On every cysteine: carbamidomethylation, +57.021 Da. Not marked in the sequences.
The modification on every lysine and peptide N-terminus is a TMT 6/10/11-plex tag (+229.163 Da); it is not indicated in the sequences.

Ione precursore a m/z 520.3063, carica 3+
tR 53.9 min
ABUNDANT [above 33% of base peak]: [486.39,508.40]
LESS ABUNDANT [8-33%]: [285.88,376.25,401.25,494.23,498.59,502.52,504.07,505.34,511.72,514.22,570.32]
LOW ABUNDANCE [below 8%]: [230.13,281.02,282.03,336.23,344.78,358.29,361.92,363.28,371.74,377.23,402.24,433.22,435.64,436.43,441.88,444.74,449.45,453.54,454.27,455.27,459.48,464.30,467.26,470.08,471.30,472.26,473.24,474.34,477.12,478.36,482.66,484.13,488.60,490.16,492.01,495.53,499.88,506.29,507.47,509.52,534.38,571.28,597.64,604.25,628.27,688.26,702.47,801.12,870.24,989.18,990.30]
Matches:
1. GQCILSTPPK (0.99)
PTMs: only the fixed ones
Formula: C63[13C]8H121N15[15N]2O19S
Precursor error: +1.0 ppm
Intensity explained: 35%
Bond coverage: 6 of 9
Source protein: RAB6A-GEF complex partner protein 2 (RGP1, Q92546)
Protein's organism: Homo sapiens
Measured neutral mass: 1557.897 Da
Peak labels: {"y_3++": 285.88, "y_1-H2O+": 358.29, "y_1+": 376.25, "y_1+ isotope": 377.23, "b_5++": 401.25, "b_6++": 444.74, "y_2+": 473.24, "b_7-H2O++": 486.39, "precursor-H2O+++": 514.22, "y_3+": 570.32, "y_3+ isotope": 571.28, "b_4+": 688.26}

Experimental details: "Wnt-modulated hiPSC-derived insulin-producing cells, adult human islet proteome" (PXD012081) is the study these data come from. Sample from Homo sapiens. Sample conditions: run type: fraction series; material: hiPSC-derived pancreatic endocrine cells and adult pancreatic islets (mixed in TMT pool); extract: basic pH reversed-phase peptide fraction. Protein digestion was performed with trypsin. MS2 spectra: CID, acquired on Orbitrap Fusion. Low-resolution MS/MS; allow 0.5 m/z on fragment masses.